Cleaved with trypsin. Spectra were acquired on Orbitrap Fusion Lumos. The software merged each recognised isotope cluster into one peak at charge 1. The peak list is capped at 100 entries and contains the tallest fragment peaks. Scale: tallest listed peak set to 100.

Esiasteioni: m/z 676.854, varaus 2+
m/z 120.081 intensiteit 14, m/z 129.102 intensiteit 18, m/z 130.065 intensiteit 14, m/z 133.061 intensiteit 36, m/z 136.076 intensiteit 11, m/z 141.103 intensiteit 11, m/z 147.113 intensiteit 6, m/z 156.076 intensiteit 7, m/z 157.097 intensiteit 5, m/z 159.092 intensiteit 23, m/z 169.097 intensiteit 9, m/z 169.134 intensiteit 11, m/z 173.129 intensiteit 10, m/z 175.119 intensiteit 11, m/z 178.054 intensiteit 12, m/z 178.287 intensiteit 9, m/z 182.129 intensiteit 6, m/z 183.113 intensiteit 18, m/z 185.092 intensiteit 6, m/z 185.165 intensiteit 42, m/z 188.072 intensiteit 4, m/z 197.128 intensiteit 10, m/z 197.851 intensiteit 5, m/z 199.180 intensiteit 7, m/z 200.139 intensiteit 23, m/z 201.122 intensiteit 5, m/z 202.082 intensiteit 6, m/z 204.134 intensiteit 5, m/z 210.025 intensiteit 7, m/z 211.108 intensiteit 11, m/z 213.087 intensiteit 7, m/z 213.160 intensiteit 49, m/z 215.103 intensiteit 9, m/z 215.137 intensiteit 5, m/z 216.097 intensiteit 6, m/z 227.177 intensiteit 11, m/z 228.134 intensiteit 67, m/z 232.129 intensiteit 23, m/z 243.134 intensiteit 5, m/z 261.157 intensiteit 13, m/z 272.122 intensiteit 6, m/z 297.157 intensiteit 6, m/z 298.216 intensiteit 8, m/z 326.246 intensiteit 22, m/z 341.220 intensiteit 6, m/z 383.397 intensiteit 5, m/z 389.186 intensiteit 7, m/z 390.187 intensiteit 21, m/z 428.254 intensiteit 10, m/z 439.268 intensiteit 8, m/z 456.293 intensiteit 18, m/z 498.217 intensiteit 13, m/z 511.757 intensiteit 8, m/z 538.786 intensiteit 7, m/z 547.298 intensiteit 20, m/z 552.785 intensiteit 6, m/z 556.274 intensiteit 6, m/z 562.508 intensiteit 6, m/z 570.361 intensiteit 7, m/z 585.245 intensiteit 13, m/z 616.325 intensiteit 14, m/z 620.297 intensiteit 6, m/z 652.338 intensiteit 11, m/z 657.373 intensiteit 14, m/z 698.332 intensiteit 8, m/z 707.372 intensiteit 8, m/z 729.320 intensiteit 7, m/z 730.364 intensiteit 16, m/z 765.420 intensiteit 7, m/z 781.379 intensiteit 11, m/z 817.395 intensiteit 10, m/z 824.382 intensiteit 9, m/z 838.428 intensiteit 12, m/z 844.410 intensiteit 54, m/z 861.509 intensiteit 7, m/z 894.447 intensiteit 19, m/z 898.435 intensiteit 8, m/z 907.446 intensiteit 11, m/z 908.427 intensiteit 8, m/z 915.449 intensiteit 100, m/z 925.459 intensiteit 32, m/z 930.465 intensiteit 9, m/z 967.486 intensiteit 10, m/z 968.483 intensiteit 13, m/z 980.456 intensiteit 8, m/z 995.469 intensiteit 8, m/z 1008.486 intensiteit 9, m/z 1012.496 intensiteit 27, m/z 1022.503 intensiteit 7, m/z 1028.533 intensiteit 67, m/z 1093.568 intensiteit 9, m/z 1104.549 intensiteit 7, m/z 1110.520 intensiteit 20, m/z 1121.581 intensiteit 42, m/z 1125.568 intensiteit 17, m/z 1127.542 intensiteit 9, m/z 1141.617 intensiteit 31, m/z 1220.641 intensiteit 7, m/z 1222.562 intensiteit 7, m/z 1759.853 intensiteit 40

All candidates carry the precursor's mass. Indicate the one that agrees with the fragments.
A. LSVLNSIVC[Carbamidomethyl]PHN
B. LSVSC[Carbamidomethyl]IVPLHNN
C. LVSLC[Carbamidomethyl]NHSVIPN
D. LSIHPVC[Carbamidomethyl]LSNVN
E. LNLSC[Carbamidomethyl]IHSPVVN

Choose E, LNLSC[Carbamidomethyl]IHSPVVN. b and y ion matches: 3 for A, 3 for B, 3 for C, 5 for D and 15 for E.

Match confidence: near certain
Identified fragments:
mz,ion
228.134,b2
1121.581,b10
133.061,y1
925.459,b8
1012.496,y9
200.139,a2
232.129,y2
1125.568,y10
498.217,int SC[Carbamidomethyl]IH
838.428,b7
907.446,b8-H2O
211.108,b2-NH3
652.338,y6
428.254,b4
215.103,y2-NH3
908.427,b8-NH3
995.469,y9-NH3
511.757,b9(2+)
1104.549,b10-NH3
1220.641,b11
765.420,y7
1022.503,b9
341.220,b3
552.785,b10-NH3(2+)